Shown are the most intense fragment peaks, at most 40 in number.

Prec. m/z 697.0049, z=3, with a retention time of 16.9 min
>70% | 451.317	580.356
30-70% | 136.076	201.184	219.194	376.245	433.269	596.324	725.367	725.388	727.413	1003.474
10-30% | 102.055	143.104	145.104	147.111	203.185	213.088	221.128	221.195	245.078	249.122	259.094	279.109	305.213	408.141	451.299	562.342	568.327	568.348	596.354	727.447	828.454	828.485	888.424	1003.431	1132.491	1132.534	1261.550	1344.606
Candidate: (itraq8)-AGYEYDEETFEK(itraq8), very strong, 99%
Chemical formula: C80[13C]14H137N19[15N]2O32 | Theoretical neutral mass: 2088.0149 Da | Precursor error: -10.5 ppm | Cleavages seen: 11 of 11 | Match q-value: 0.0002 | Precursor neutral mass: 2087.993 Da | Stretches of unproven order: none
Peak labels:
102.055  immonium E
136.076  immonium Y
221.128  internal TF-CO
249.122  internal TF
376.245  b1
433.269  b2
451.317  y1
562.342  y2-H2O
568.348  a3
580.356  y2
596.324  b3
725.367  b4
727.413  y3
828.485  y4
888.424  b5
1003.474  b6
1132.491  b7
1261.550  b8
1344.606  b9-H2O

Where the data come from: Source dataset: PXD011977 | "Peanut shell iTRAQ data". The biological material was derived from Arachis hypogaea. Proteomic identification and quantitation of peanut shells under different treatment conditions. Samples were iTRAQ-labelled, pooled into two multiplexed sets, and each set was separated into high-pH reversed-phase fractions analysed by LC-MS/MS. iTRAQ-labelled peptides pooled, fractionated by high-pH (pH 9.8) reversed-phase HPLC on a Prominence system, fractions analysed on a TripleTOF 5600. Sample conditions: run type: fraction series; material: shell; extract: high-pH reversed-phase peptide fraction; itraq channels: mixed treatment conditions. Digestion enzyme: trypsin. Instrument of acquisition: TripleTOF 5600.